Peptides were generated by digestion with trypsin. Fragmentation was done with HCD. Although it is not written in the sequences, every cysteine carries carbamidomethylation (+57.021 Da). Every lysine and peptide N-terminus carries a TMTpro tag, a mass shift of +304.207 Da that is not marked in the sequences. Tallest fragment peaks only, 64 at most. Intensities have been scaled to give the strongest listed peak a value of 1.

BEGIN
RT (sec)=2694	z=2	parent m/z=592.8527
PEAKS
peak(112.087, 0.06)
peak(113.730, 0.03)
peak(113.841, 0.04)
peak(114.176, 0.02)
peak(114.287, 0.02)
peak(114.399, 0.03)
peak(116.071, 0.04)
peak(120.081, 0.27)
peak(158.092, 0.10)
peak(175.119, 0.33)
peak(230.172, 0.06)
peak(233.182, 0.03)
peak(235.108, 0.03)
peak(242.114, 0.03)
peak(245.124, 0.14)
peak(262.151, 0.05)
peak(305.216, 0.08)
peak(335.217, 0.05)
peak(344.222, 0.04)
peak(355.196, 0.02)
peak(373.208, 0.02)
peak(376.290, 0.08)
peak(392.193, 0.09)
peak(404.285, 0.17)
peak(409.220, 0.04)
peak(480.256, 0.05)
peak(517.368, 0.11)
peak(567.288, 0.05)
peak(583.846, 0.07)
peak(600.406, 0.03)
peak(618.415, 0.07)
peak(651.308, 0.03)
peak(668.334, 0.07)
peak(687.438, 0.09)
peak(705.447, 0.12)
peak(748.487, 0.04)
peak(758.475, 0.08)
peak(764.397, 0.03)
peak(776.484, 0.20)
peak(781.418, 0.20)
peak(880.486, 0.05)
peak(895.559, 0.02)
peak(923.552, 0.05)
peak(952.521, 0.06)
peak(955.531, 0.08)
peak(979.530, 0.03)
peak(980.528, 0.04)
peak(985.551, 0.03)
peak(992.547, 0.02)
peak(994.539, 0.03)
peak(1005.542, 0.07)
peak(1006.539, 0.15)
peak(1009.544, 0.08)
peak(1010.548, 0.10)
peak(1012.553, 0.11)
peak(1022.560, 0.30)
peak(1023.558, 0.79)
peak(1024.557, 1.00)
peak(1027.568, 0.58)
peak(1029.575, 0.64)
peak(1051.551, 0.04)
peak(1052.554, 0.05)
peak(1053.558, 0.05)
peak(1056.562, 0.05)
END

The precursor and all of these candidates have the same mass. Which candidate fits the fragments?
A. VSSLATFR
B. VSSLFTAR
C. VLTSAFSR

Candidate C. b and y ions matched in the spectrum: 3 for A, 3 for B and 13 for C.

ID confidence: high
Labelled peaks:
y1	175.12
Imm-F	120.08
y7	781.42
b5	776.48
b1	404.29
y2-NH3	245.12
b4	705.45
b2	517.37
y1-NH3	158.09
b4-H2O	687.44
y3-NH3	392.19
b5-H2O	758.48
a1	376.29
tag ion	305.22
y6	668.33
parent-H2O^2	583.85
b3	618.42
Imm-R-NH3	112.09
y5	567.29
b6	923.55
y2	262.15
y4	480.26
a5	748.49
y3	409.22
b3-H2O	600.41
y7-NH3	764.40
y6-NH3	651.31
a6	895.56
internal-LTSA	373.21